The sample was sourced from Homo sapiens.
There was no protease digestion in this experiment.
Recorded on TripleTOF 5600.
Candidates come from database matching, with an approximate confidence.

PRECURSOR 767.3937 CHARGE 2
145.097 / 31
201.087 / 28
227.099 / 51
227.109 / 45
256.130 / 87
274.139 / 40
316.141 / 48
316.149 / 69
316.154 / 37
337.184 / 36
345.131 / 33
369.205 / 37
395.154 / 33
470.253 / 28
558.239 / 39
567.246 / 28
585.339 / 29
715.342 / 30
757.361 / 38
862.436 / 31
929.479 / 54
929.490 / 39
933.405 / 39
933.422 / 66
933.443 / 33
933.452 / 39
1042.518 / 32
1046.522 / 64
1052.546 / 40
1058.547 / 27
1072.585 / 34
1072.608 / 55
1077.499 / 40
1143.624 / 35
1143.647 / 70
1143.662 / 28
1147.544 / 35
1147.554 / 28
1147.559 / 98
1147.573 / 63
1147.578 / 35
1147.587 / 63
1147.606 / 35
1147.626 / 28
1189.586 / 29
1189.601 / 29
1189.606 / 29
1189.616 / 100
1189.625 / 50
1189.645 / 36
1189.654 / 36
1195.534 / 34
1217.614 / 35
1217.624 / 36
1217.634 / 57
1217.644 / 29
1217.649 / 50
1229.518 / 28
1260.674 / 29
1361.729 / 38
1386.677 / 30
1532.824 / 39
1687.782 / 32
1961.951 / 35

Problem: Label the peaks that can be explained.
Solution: 933.422 y9 | 1046.522 y10 +I | 1147.559 y11 +T | 1260.674 y12 +L | 1361.729 y13 +T | 274.139 b3 +TAT | 1072.608 b10 | 1143.647 b11 +A | 201.087 y2-H2O | 256.130 b3-H2O | 369.205 b4-H2O | 470.253 b5-H2O | 145.097 a2

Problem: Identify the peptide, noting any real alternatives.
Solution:
1. TATLTISRVEAGDEA [99%]

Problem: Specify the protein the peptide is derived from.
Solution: Immunoglobulin lambda variable 3-21 (IGLV3-21, P80748), residues 88 to 102.

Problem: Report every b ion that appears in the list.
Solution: b3, b10 and b11.

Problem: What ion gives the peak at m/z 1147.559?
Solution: m/z: 1147.559 | Ion: y11 | Description: the last 11 residues (TISRVEAGDEA), charge 1+